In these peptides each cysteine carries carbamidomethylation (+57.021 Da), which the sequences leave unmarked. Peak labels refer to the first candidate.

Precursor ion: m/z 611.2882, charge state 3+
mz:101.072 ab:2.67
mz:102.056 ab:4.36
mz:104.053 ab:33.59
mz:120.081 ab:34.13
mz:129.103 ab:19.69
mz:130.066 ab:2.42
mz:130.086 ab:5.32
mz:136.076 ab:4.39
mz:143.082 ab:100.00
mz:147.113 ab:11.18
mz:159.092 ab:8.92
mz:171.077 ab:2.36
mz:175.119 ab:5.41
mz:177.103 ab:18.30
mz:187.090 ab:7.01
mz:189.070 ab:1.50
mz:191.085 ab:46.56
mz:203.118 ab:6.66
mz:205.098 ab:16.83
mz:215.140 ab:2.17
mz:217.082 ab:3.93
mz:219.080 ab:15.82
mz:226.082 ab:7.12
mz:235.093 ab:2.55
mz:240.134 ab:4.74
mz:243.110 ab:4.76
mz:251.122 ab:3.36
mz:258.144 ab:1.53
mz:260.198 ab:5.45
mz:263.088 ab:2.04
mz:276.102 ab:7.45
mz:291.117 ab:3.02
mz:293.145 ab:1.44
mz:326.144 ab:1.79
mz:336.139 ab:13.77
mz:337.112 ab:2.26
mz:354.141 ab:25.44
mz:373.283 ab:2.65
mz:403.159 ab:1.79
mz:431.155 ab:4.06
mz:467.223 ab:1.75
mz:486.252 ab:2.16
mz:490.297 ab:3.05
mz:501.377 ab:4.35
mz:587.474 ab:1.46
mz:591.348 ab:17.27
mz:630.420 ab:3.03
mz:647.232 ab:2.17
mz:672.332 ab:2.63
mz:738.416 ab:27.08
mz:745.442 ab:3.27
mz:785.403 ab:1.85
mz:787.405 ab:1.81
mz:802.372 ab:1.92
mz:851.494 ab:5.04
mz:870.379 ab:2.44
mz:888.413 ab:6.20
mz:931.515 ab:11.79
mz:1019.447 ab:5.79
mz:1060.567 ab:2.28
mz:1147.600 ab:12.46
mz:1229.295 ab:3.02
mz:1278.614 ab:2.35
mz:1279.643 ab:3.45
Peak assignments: immonium E 102.056 | immonium M 104.053 | immonium F 120.081 | y1-H2O 129.103 | y1-NH3 130.086 | y1 147.113 | immonium W 159.092 | a2 191.085 | b2 219.080 | y2 260.198 | b3 276.102 | int MGF 336.139 | y3 373.283 | int SEW 403.159 | int EWD 431.155 | y4 501.377 | y5 630.420 | y6 745.442 | y8 1060.567 | y9 1147.600
First choice: SMGFMMSEWDEKLLK, probability 0.99
Mods: none
Molecular formula: C81H126N18O24S3
Monoisotopic mass: 1830.8354 Da
Mass error: +4.0 ppm
Matched intensity: 42%
Order not shown by the fragments: S1-M2, F4-M6, E8-W9

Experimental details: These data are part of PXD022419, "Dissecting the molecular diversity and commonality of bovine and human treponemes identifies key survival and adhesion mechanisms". The sample: material: cell pellet. Protein digestion was performed with trypsin. Instrument = Q Exactive.